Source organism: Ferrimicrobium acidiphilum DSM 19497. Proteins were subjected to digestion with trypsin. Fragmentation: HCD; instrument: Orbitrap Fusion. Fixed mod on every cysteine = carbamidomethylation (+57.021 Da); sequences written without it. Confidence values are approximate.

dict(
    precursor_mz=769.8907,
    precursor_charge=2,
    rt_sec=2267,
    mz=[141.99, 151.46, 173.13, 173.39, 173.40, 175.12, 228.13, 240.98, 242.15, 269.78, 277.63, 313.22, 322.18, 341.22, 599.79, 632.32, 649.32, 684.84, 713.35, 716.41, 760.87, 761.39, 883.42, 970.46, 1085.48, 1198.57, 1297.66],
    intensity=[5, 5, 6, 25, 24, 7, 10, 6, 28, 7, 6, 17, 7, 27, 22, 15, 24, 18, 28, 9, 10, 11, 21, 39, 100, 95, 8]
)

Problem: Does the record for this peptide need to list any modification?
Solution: No reportable modification.

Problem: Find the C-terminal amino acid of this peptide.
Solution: The residue is arginine (R).

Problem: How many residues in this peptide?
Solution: Length: 14 residues.

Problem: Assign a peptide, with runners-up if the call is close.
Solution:
1. IGAVLDSGGHYFFR (0.99)

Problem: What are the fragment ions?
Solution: y(1) at 175.12; internal GAV at 228.13; b(3) at 242.15; a(4) at 313.22; y(2) at 322.18; b(4) at 341.22; y(10)^2+ at 599.79; y(4) at 632.32; y(11)^2+ at 649.32; y(12)^2+ at 684.84; y(13)^2+ at 713.35; precursor-17^2+ at 761.39; y(7) at 883.42; y(8) at 970.46; y(9) at 1085.48; y(10) at 1198.57; y(11) at 1297.66